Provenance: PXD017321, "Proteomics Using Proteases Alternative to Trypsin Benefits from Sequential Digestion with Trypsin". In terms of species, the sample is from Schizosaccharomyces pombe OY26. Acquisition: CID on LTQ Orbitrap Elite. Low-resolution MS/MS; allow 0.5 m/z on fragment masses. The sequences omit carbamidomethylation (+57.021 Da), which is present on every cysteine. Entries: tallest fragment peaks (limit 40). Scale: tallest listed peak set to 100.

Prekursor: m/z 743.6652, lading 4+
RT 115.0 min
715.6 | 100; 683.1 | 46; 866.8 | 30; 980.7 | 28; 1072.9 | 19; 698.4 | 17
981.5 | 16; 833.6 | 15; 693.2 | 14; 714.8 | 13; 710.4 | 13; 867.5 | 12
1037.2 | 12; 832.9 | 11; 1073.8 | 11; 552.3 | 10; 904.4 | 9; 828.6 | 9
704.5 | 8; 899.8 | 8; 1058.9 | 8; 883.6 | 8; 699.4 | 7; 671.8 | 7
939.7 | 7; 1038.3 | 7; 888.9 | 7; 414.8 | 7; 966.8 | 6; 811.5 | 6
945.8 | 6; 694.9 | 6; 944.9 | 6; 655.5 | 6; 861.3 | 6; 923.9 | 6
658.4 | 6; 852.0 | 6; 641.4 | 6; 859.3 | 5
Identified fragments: 658.4: y5 | 715.6: y6 +G | 828.6: y7 +L | 899.8: y8 +A | 693.2: y13^2 | 552.3: y15^3 +RL | 888.9: b15^2 | 980.7: b17^2 +IA | 1037.2: b18^2 +L | 1072.9: b19^2 +A | 641.4: y5-NH3 | 698.4: y6-NH3 | 939.7: y17-H2O^2 | 699.4: y6-NH3 iso1
Match: DEITYRLNALERLSTIALALGPERTR, highly likely, 90%
Molecular formula: C129H219N39O41 | Intensity explained: 47% | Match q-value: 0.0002 | Observed mass: 2970.632 Da